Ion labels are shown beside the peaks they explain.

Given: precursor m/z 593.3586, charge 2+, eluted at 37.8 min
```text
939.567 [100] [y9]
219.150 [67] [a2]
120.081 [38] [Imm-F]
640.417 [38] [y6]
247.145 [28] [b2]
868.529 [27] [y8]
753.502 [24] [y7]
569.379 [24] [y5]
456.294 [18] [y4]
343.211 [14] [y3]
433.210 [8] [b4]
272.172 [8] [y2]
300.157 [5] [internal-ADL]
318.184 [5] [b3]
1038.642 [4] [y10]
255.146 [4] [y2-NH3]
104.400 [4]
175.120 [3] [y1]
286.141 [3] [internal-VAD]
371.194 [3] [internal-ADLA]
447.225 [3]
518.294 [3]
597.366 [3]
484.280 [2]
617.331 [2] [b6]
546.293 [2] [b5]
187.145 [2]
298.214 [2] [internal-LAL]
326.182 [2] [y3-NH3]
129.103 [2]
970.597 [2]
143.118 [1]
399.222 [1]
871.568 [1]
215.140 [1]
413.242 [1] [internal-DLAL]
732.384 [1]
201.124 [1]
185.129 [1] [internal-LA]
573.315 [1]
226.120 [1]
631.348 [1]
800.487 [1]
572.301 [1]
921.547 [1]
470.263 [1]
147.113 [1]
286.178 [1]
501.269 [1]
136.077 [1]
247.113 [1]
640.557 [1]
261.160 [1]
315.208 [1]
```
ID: FVADLALLAPR (confident, 99%)
Modified residues: none
Chemical formula: C56H92N14O14
Monoisotopic mass: 1184.6917 Da
Error: +9.2 ppm
Intensity explained: 91%
Backbone bonds with an ion: 10 of 10
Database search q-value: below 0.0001
Source protein: AhpF family protein/thioredoxin reductase (DVU_0283, Q72FD1)
Location: 153-163
Order taken from the database: none

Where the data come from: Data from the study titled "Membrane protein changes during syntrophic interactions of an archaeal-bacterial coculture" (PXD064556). The study covers Nitratidesulfovibrio vulgaris str. Hildenborough and Methanococcus maripaludis S2. The sample: material: whole cells; medium: CCMA medium, anaerobic, 37 °C; time: stationary phase. Digestion of the proteins employed trypsin. Instrument: Orbitrap Exploris 480, HCD.